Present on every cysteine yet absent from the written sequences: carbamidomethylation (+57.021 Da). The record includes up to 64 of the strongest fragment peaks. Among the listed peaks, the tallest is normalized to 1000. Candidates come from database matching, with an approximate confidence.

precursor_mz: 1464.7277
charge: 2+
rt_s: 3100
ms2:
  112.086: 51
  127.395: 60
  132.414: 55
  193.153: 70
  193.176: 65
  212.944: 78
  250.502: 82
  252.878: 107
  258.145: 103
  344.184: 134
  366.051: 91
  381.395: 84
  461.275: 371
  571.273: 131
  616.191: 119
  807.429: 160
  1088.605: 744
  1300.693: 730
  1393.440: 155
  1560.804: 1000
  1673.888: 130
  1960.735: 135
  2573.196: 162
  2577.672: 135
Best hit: TLEAYYSSPQDLPYPDPAIAQFSVQK (high, 90%)
Modifications: none
Molecular formula: C135H198N30O43
Theoretical neutral mass: 2927.4229 Da
Share of listed intensity explained: 68%
Bond coverage: 7 of 25
From protein: Heat shock 70 kDa protein 4 (HSPA4, P34932)
Position in protein: 441-466
Species: Homo sapiens
Neutral mass: 2927.441 Da
Residues the ladder does not order: T1-E3, A4-D11, P13-Y14, P15-D16, P17-I19, A20-F22, S23-K26
Annotation: 258.145 -> y2-17; 344.184 -> b3; 461.275 -> y4; 807.429 -> y7; 1088.605 -> y10; 1300.693 -> y12; 1560.804 -> y14; 1673.888 -> y15

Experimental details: Sample organism: Homo sapiens. Fragmented by HCD.